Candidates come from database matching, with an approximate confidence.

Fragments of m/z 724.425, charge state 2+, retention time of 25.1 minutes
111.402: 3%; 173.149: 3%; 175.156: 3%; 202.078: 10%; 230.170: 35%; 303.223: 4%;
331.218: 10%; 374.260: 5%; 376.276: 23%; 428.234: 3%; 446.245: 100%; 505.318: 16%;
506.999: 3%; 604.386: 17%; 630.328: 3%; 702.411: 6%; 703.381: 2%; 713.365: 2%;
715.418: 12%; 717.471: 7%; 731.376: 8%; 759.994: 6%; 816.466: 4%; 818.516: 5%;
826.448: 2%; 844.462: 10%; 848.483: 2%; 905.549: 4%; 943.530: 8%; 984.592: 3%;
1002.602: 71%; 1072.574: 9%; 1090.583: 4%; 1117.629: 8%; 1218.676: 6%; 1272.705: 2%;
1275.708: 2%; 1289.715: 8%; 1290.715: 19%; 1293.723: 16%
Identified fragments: y1 (376.276), y2 (505.318), y3 (604.386), y4 (717.471), y5 (818.516), y6 (905.549), y7 (1002.602), y8 (1117.629), b1 (331.218), b2 (446.245), b4 (630.328), b5 (731.376), b6 (844.462), b7 (943.530), b8 (1072.574), y7-H2O (984.592), b2-H2O (428.234), b5-H2O (713.365), b6-H2O (826.448), a1 (303.223), a5 (703.381), a6 (816.466), precursor-H2O²⁺ (715.418), whole tag (230.170)
Putative peptide: (tmt)-TDPSTIVEK(tmt)
Confidence: 99%
Competing matches: none in contention
Modified residues: a TMT 6/10/11-plex tag on the N-terminus and a TMT 6/10/11-plex tag on K9; Chemical formula: C58[13C]8H112N12[15N]2O21; Theoretical neutral mass: 1446.8336 Da; Intensity explained: 79%; Cleavages seen: 8 of 8; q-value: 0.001; From protein: Metallophosphoesterase (EU348_14125, A0A411DPF9); Location: 333-341; Order not fixed by the main ion series: none

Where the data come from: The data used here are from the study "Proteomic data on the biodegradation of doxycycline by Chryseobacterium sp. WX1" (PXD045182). The specimen is from Chryseobacterium sp. P567. Conditions of this sample: strain: WX1; material: cells; time: 24 h; medium: doxycycline degradation medium. The proteins underwent trypsin digestion. For these measurements the instrument was Orbitrap Exploris 480 and fragmentation was done by HCD.